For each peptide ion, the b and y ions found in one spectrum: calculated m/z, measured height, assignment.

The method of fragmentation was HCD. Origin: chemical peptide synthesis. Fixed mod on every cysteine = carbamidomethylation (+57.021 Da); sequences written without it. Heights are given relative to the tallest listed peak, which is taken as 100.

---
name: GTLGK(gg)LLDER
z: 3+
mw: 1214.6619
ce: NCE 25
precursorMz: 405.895
mz_values: [159.076, 175.119, 210.098, 266.640, 272.160, 286.164, 304.162, 323.182, 342.706, 419.188, 444.251, 472.762, 529.304, 532.273, 571.320, 579.828, 645.357, 684.404, 887.495, 944.516]
intensity_values: [28, 10, 1, 8, 4, 2, 77, 3, 3, 100, 32, 49, 56, 79, 13, 2, 66, 17, 4, 9]
label: ["b(2)", "y(1)", "y(3)^2", "y(4)^2", "b(3)", "b(5)^2", "y(2)", "y(5)^2", "b(6)^2", "y(3)", "y(6)^2", "y(7)^2", "y(8)^2", "y(4)", "b(5)", "y(9)^2", "y(5)", "b(6)", "y(6)", "y(7)"]

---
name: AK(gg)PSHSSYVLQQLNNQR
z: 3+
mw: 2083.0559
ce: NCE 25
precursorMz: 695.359
mz_values: [175.119, 303.178, 314.182, 417.220, 450.736, 486.730, 507.278, 531.263, 536.265, 592.807, 635.326, 638.344, 644.347, 656.836, 720.865, 722.358, 772.406, 777.407, 793.905, 834.429, 885.948, 891.450, 900.465, 972.453, 1013.549, 1071.522, 1112.617, 1184.606, 1312.664]
intensity_values: [7, 13, 26, 15, 12, 29, 10, 66, 71, 59, 9, 10, 68, 46, 42, 7, 100, 11, 7, 5, 68, 6, 82, 22, 42, 50, 10, 27, 8]
label: ["y(1)", "y(2)", "b(2)", "y(3)", "y(7)^2", "b(8)^2", "y(8)^2", "y(4)", "b(9)^2", "b(10)^2", "b(5)", "y(10)^2", "y(5)", "b(11)^2", "b(12)^2", "b(6)", "y(6)", "b(13)^2", "y(13)^2", "b(14)^2", "y(15)^2", "b(15)^2", "y(7)", "b(8)", "y(8)", "b(9)", "y(9)", "b(10)", "b(11)"]

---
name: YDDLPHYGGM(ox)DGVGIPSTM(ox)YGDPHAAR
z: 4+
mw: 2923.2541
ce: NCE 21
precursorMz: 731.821
mz_values: [276.156, 279.098, 394.124, 440.200, 507.209, 551.305, 567.753, 659.796, 669.259, 716.338, 718.793, 723.353, 744.849, 747.304, 794.383, 803.846, 806.692, 822.894, 882.729, 886.417, 1493.600, 1606.684]
intensity_values: [6, 4, 4, 14, 1, 6, 1, 100, 6, 5, 10, 5, 23, 14, 2, 11, 6, 1, 4, 1, 2, 2]
label: ["y(5)^2", "b(2)", "b(3)", "y(12)^3", "b(4)", "y(5)", "y(10)^2", "y(12)^2", "b(12)^2", "y(13)^2", "b(13)^2", "y(7)", "y(14)^2", "b(14)^2", "y(15)^2", "b(15)^2", "y(23)^3", "y(16)^2", "y(25)^3", "y(8)", "b(14)", "b(15)"]

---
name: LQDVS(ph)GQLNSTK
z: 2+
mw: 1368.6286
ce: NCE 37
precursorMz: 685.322
mz_values: [147.113, 242.150, 248.160, 335.193, 357.177, 449.235, 562.320, 690.378, 747.400, 914.398]
intensity_values: [60, 100, 29, 38, 59, 70, 58, 10, 30, 10]
label: ["y(1)", "b(2)", "y(2)", "y(3)", "b(3)", "y(4)", "y(5)", "y(6)", "y(7)", "y(8)"]

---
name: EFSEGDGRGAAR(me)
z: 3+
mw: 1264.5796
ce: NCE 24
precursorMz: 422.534
mz_values: [277.118, 301.180, 358.694, 387.204, 388.230, 451.726, 495.242, 568.776]
intensity_values: [2, 26, 5, 75, 1, 34, 100, 6]
label: ["b(2)", "y(6)^2", "y(7)^2", "y(8)^2", "y(4)", "y(9)^2", "y(10)^2", "y(11)^2"]

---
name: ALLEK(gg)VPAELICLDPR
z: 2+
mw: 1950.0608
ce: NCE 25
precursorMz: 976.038
mz_values: [185.128, 272.172, 298.213, 387.199, 427.255, 660.313, 669.393, 762.914, 768.461, 773.397, 827.435, 883.977, 886.482, 936.551, 1015.524, 1065.594, 1086.561, 1178.678, 1183.614, 1282.682, 1291.762, 1524.820, 1564.877, 1679.904]
intensity_values: [2, 46, 3, 4, 4, 6, 14, 3, 52, 3, 3, 6, 3, 1, 3, 3, 1, 2, 100, 15, 5, 3, 1, 7]
label: ["b(2)", "y(2)", "b(3)", "y(3)", "b(4)", "y(5)", "b(5)", "y(12)^2", "b(6)", "y(6)", "y(13)^2", "y(14)^2", "y(7)", "b(8)", "y(8)", "b(9)", "y(9)", "b(10)", "y(10)", "y(11)", "b(11)", "y(12)", "b(13)", "b(14)"]

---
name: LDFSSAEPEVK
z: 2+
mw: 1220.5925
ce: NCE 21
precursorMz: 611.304
mz_values: [147.113, 229.118, 246.181, 376.187, 463.219, 472.277, 497.248, 550.251, 554.761, 601.319, 621.288, 672.356, 750.330, 759.388, 846.420, 976.426, 993.489, 1075.494, 1108.516]
intensity_values: [14, 83, 10, 40, 24, 64, 93, 10, 5, 33, 10, 55, 24, 90, 100, 5, 76, 7, 24]
label: ["y(1)", "b(2)", "y(2)", "b(3)", "b(4)", "y(4)", "y(9)^2", "b(5)", "y(10)^2", "y(5)", "b(6)", "y(6)", "b(7)", "y(7)", "y(8)", "b(9)", "y(9)", "b(10)", "y(10)"]

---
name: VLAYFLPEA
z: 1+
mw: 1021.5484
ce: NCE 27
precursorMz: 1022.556
mz_values: [213.160, 219.098, 284.197, 316.150, 429.234, 447.260, 576.303, 594.329, 707.413, 739.366, 804.465]
intensity_values: [8, 2, 18, 100, 37, 20, 4, 96, 39, 1, 1]
label: ["b(2)", "y(2)", "b(3)", "y(3)", "y(4)", "b(4)", "y(5)", "b(5)", "b(6)", "y(6)", "b(7)"]